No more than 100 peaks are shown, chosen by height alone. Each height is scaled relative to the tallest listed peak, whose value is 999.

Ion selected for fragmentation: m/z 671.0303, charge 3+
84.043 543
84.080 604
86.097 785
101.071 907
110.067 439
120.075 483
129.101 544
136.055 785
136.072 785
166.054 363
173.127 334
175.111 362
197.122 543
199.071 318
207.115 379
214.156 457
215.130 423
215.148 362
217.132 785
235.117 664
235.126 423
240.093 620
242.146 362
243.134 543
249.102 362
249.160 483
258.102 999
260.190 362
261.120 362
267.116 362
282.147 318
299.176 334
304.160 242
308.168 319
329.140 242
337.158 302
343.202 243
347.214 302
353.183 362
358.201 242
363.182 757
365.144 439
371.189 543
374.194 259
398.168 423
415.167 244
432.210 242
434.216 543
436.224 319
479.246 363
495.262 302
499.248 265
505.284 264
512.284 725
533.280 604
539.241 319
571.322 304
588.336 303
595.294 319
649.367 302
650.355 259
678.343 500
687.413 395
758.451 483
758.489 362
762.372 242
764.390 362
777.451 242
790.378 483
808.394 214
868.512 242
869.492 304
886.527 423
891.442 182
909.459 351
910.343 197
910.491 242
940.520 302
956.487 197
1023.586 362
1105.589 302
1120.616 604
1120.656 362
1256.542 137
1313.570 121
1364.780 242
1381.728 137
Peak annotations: 588.336: y(5)+ | 687.413: y(6)+ +V | 758.451: y(7)+ +A | 512.284: y(9)++ +HQ | 1120.616: y(10)+ +P | 764.390: y(13)++ +YPF | 243.134: b(2)+ +IE | 371.189: b(3)+ +Q | 129.101: y(1)-H2O+ | 869.492: y(8)-NH3+ | 353.183: b(3)-H2O+ | 343.202: a(3)+ | 84.080: imm K-NH3 | 86.097: imm L/I | 101.071: imm Q
Peptide call: IEQLYPFPHQAVQEALK
ID confidence: 99%
Competing matches: none
PTMs: none
Theoretical neutral mass: 2010.0575 Da
Matched intensity: 22%
Cleavages seen: 8 of 16
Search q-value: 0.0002
Observed mass: 2010.069 Da
Residues the ladder does not order: I1-E2, Y5-F7, H9-Q10, Q13-K17

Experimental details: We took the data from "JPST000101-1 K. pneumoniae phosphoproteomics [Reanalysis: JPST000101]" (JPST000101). Sample from Klebsiella pneumoniae. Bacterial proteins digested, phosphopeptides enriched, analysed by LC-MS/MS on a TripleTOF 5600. Sample conditions: extract: phosphopeptide enrichment. Cleaved with trypsin. Mass spectrometer used: TripleTOF 5600.